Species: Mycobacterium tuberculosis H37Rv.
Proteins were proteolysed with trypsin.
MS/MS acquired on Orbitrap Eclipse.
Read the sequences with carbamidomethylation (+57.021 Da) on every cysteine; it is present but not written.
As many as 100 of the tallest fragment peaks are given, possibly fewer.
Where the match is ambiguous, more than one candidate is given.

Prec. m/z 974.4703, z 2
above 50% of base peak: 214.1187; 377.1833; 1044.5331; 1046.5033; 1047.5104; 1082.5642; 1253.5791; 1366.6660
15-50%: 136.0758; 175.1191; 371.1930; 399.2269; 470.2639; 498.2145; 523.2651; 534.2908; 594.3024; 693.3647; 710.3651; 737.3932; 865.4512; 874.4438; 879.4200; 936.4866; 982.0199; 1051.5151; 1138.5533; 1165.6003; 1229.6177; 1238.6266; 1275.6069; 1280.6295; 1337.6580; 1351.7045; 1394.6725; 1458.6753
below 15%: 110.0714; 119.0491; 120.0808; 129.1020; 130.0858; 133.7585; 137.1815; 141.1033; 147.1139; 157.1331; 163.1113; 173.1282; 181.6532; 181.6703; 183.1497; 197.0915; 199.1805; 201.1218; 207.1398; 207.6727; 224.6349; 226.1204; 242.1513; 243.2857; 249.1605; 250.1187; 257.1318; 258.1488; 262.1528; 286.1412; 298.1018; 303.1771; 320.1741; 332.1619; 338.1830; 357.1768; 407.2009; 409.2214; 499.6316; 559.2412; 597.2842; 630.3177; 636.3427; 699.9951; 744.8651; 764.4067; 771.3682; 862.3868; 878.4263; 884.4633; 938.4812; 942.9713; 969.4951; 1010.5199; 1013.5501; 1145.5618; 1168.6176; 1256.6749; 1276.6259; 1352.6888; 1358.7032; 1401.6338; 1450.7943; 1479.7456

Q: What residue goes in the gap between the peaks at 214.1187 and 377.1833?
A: The observed gap, 163.0646, agrees with the residue mass of tyrosine (Y), 163.0633.

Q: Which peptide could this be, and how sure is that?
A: VNYLGGDM(ox)PTFTLNFSR (confidence 0.99)

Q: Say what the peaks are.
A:
120.0808: imm F
136.0758: imm Y
175.1191: y1
197.0915: b2-NH3
214.1187: b2
262.1528: y2
377.1833: b3
409.2214: y3
523.2651: y4
636.3427: y5
737.3932: y6
884.4633: y7
1082.5642: y9
1165.6003: y10-CH4SO
1229.6177: y10
1280.6295: y11-CH4SO
1337.6580: y12-CH4SO
1394.6725: y13-CH4SO
1401.6338: y12
1458.6753: y13

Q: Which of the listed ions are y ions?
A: y1, y2, y3, y4, y5, y6, y7, y9, y10, y12 and y13.